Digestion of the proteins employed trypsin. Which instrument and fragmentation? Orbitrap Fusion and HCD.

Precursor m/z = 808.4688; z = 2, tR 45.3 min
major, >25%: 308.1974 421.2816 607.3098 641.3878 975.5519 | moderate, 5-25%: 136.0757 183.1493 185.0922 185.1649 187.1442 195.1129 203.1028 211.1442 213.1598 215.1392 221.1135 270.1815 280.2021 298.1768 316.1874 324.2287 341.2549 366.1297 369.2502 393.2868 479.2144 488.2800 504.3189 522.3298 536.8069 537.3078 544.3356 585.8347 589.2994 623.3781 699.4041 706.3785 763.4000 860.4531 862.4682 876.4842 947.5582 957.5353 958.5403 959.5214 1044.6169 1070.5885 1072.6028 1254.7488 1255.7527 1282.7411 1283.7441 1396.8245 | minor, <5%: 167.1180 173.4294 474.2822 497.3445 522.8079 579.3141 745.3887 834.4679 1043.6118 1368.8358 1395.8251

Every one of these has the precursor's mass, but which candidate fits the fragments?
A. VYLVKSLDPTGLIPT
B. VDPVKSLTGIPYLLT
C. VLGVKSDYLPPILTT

Best fit: C
b and y ions matched to peaks: 0 for A, 0 for B and 15 for C.

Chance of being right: 0.99
Fragment annotation:
975.5519	b9
641.3878	y6
308.1974	int. LPP
421.2816	int. LPPI
862.4682	b8
215.1392	int. LT
221.1135	y2
537.3078	b10++ isotope
536.8069	b10++
1283.7441	b12 isotope
270.1815	b3
185.1649	a2
213.1598	b2
203.1028	y2-H2O
522.3298	int. PPILT
1282.7411	b12
623.3781	y6-H2O
183.1493	int. LP-CO
341.2549	a4
366.1297	int. SDY
211.1442	int. LP
187.1442	int. LT-CO
479.2144	int. SDYL
947.5582	a9
316.1874	y3-H2O
324.2287	int. PIL
544.3356	y5
136.0757	Imm-Y
195.1129	int. PP
488.2800	b9++
958.5403	b9-H2O isotope
699.4041	b7
957.5353	b9-H2O
369.2502	b4
1255.7527	a12 isotope
1072.6028	b10
1396.8245	b13 isotope
1254.7488	a12
1044.6169	a10
497.3445	b5
167.1180	int. PP-CO
1395.8251	b13
834.4679	a8